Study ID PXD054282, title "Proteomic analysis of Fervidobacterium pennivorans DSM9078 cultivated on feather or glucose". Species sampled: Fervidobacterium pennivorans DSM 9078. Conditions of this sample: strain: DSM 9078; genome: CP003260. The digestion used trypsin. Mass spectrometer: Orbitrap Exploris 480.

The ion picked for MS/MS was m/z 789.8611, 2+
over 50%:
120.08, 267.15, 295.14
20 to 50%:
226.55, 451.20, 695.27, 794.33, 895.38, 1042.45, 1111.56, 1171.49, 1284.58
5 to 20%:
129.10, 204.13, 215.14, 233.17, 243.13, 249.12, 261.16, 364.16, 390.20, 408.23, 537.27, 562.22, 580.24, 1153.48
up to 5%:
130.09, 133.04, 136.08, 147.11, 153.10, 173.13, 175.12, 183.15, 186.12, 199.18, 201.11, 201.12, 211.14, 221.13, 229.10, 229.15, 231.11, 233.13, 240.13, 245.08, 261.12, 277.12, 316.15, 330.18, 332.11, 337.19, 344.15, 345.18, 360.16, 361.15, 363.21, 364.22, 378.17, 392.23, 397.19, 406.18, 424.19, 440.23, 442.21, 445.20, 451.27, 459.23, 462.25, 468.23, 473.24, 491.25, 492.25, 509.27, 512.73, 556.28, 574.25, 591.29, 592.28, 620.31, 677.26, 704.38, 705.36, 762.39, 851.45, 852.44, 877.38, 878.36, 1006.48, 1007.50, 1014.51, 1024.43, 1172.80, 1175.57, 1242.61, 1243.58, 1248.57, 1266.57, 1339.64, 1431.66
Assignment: FFLEFTVDESC[Carbamidomethyl]GK, 99%
PTMs: carbamidomethylation on C11; Calculated monoisotopic mass: 1577.7072 Da; Explained intensity: 80%; Bond coverage: 11 of 12; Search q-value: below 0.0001; Protein's organism: Fervidobacterium pennivorans; Measured neutral mass: 1577.708 Da; Stretches of unproven order: none
Ion assignments: 120.08 [imm F] | 129.10 [y1-H2O+] | 130.09 [y1-NH3+] | 133.04 [imm C(cam)] | 147.11 [y1+] | 173.13 [TV-CO internal] | 186.12 [y2-H2O+] | 201.12 [TV internal] | 204.13 [y2+] | 215.14 [LE-CO internal] | 221.13 [FT-CO internal] | 231.11 [FT-H2O internal] | 233.17 [FL-CO internal] | 243.13 [LE internal] | 245.08 [DE internal] | 249.12 [FT internal] | 261.16 [FL internal] | 267.15 [a2+] | 277.12 [EF internal] | 295.14 [b2+] | 316.15 [TVD internal] | 332.11 [DES internal] | 344.15 [VDE internal] | 364.16 [y3+] | 390.20 [FLE internal] | 408.23 [b3+] | 451.20 [y4+] | 509.27 [a4+] | 512.73 [y9-H2O++] | 537.27 [b4+] | 580.24 [y5+] | 677.26 [y6-H2O+] | 695.27 [y6+] | 794.33 [y7+] | 877.38 [y8-H2O+] | 878.36 [y8-NH3+] | 895.38 [y8+] | 1024.43 [y9-H2O+] | 1042.45 [y9+] | 1153.48 [y10-H2O+] | 1171.49 [y10+] | 1266.57 [y11-H2O+] | 1284.58 [y11+]